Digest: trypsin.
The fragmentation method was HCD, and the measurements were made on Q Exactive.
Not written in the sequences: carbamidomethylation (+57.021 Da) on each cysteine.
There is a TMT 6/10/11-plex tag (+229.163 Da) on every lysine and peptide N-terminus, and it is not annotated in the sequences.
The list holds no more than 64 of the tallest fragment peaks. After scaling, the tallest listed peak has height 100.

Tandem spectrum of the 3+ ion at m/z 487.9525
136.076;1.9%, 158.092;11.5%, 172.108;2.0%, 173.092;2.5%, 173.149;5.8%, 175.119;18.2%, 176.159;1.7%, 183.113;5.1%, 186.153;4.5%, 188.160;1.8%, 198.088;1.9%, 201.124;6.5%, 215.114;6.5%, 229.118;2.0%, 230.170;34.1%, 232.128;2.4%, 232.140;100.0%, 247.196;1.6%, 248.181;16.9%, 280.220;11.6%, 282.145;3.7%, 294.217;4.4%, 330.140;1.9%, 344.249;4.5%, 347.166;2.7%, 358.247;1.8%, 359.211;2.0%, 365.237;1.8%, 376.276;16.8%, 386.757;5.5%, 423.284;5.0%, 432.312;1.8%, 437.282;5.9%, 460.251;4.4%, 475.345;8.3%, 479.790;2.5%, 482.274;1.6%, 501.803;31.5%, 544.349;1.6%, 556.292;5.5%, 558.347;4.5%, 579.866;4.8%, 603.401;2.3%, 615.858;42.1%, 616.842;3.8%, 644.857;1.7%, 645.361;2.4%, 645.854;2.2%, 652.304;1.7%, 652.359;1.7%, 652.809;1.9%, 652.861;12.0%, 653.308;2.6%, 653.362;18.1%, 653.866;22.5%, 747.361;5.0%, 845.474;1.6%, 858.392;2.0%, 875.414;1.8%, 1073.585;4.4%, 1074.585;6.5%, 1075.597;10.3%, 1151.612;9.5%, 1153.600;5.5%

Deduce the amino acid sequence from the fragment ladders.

Precursor: m/z 487.9525; charge: 3+; neutral mass: 1460.836 Da.

Beginning at water plus a proton (19.018), read the y ions from the C-terminus:
y1 175.119: +156.101 = R
y2 232.140: +57.021 = G
y3 347.166: +115.026 = D
y4 460.251: +113.085 = L/I
y(n) 747.361: +287.110 = maybe T + W; order not shown
y(n) 875.414: +128.053 = Q
MH+ - last y ion: 586.43 = K(+229.16) with the terminal +229.16

Partial sequence: KQ<gap 287.110>LDGR. Mass does not tell L from I, so L stands for either.

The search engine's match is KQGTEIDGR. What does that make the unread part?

The gap of 287.110 is GTE, calculated 287.112.
The peptide's calculated mass is 1460.835 Da.

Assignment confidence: very strong, 99%
Labelled peaks:
158.092 y(1)-NH3+
175.119 y(1)+
201.124 int ID-CO
215.114 y(2)-NH3+
229.118 int ID
230.170 intact tag
232.140 y(2)+
294.217 b(1)++
330.140 y(3)-NH3+
347.166 y(3)+
358.247 b(2)++
386.757 b(3)++
437.282 b(4)++
460.251 y(4)+
482.274 precursor-NH3+++
501.803 b(5)++
558.347 b(6)++
615.858 b(7)++
747.361 y(7)+
858.392 y(8)-NH3+
875.414 y(8)+